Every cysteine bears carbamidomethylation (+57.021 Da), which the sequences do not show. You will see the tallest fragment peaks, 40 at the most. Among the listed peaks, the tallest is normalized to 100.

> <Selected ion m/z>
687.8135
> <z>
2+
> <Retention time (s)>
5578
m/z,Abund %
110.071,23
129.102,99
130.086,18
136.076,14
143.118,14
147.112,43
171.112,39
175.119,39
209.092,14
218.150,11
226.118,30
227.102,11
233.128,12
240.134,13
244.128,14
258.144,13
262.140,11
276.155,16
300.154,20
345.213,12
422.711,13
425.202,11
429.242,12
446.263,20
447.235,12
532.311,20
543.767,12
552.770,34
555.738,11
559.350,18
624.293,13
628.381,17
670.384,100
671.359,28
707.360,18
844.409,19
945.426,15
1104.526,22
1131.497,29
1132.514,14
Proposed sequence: DKGESAYAQYDK
Confidence: 0.99
Elemental formula: C59H87N15O23
Theoretical neutral mass: 1373.6099 Da
Error: +1.8 ppm
Explained intensity: 34%
Cleavages seen: 6 of 11
Neutral mass: 1373.612 Da
Peak annotations: {"129.102": "y(1)-18", "130.086": "y(1)-17", "136.076": "immonium Y", "147.112": "y(1)", "226.118": "b(2)-18", "227.102": "b(2)-17", "244.128": "b(2)", "262.140": "y(2)", "425.202": "y(3)", "624.293": "y(5)", "945.426": "y(8)", "1131.497": "y(10)"}

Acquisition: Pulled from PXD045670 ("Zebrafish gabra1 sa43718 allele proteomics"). Taxonomy: Danio rerio. Sample conditions: material: whole brain homogenate. Digestion of the proteins employed trypsin. Recorded on Q Exactive.